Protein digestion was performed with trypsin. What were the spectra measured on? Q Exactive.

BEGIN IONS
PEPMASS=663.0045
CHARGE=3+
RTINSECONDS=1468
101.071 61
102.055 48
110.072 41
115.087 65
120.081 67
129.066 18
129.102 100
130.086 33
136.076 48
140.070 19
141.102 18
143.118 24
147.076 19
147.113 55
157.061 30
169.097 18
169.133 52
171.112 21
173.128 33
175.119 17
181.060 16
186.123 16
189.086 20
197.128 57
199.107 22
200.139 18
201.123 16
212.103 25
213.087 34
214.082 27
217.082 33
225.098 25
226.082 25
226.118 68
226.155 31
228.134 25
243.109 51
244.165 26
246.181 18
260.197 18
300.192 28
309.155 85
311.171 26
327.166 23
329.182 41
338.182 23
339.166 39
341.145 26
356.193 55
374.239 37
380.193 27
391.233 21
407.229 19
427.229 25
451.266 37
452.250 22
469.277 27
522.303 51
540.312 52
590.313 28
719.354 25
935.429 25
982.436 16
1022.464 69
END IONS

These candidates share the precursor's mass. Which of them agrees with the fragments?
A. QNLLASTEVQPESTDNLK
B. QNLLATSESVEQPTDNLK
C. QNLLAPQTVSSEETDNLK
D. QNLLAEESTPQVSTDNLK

C

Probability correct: 99%
Ions assigned: y1 147.113; y2 260.197; y3 374.239; y5 590.313; y6 719.354; y8 935.429; y9 1022.464; b2 243.109; b3 356.193; b4 469.277; b5 540.312; y1-H2O 129.102; y1-NH3 130.086; b2-H2O 225.098; b2-NH3 226.082; b3-H2O 338.182; b3-NH3 339.166; b4-H2O 451.266; b4-NH3 452.250; b5-H2O 522.303; a1 101.071; int(PQT-H2O) 309.155; int(QTV-H2O) 311.171; int(PQT) 327.166; int(QTV) 329.182; immonium E 102.055